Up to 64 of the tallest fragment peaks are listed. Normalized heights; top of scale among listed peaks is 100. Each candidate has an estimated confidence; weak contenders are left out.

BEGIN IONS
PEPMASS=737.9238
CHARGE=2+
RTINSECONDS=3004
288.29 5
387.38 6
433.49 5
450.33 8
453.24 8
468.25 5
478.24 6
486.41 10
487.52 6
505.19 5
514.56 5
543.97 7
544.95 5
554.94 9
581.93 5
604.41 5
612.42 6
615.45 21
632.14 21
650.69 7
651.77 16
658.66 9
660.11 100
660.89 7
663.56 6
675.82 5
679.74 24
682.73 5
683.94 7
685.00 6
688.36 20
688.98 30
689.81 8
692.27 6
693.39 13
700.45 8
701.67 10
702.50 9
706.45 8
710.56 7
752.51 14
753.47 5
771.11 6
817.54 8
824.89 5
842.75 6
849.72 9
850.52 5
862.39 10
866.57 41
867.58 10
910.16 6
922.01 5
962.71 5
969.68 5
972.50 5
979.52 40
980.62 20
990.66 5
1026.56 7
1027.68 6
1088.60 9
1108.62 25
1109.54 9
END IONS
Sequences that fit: {"VGPLELNHEVVLR": 0.99}
Monoisotopic mass: 1473.8304 Da
Error: +1.8 ppm
Matched intensity: 50%
Cleavages seen: 10 of 12
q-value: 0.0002
Precursor neutral mass: 1473.833 Da
Fragment annotation: 288.29 [y(2)]; 387.38 [y(3)]; 486.41 [y(4)]; 615.45 [y(5)]; 752.51 [y(6)]; 866.57 [y(7)]; 979.52 [y(8)]; 1108.62 [y(9)]; 554.94 [y(9)²⁺]; 660.11 [y(11)²⁺]; 688.36 [y(12)²⁺]; 1088.60 [b(10)]; 478.24 [b(5)-H2O]; 706.45 [b(7)-NH3]; 972.50 [b(9)-NH3]; 753.47 [y(6) iso1]; 867.58 [y(7) iso1]; 980.62 [y(8) iso1]; 1109.54 [y(9) iso1]

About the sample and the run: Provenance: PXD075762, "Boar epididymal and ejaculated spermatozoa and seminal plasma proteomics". The sample comes from Sus scrofa domesticus. The study characterises the proteomes of boar epididymal spermatozoa, ejaculated spermatozoa and seminal plasma to identify seminal plasma proteins bound to ejaculated sperm. Pooled samples from several boars were separated by SDS-PAGE into 20 gel bands each, and each band was analysed by nanoLC-MS/MS, in technical triplicate for the sperm samples. Sample details: strain: Pietrain; material: ejaculated spermatozoa; health: mature fertile; fraction: gel band 3; extract: SDS extraction, SDS-PAGE in-gel tryptic digest. Protein cleavage by trypsin. Mass spectrometer: LTQ Orbitrap Velos. Fragmentation method: CID. Low-resolution MS/MS; allow 0.5 m/z on fragment masses.